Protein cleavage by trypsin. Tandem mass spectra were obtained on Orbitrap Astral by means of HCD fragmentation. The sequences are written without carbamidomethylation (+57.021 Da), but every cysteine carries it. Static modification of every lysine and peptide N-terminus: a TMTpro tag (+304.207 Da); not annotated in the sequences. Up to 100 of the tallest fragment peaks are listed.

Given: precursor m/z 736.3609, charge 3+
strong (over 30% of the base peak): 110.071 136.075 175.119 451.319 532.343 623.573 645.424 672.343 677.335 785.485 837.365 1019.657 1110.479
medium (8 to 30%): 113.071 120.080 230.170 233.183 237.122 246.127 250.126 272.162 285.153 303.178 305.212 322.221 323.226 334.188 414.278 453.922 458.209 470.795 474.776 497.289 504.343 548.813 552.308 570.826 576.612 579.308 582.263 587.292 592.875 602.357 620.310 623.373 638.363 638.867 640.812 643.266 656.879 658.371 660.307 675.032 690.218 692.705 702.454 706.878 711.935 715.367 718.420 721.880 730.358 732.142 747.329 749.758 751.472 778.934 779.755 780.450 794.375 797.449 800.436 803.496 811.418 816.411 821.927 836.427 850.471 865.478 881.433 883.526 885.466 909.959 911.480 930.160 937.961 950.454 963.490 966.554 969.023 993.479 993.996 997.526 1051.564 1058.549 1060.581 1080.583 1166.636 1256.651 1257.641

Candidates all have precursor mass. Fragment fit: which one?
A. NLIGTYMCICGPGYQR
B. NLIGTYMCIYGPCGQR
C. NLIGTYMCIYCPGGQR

A fits best.

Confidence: very strong, 99%
Fragment matches: 136.075: immonium Y | 175.119: y1 | 272.162: internal-IGT | 303.178: y2 | 305.212: intact tag | 504.343: a2 | 532.343: b2 | 620.310: y5 | 645.424: b3 | 660.307: y6-NH3 | 677.335: y6 | 702.454: b4 | 730.358: p-H2O+++ | 785.485: b5-H2O | 803.496: b5 | 837.365: y7 | 950.454: y8 | 966.554: b6 | 1080.583: b7-NH3 | 1110.479: y9 | 1257.641: b8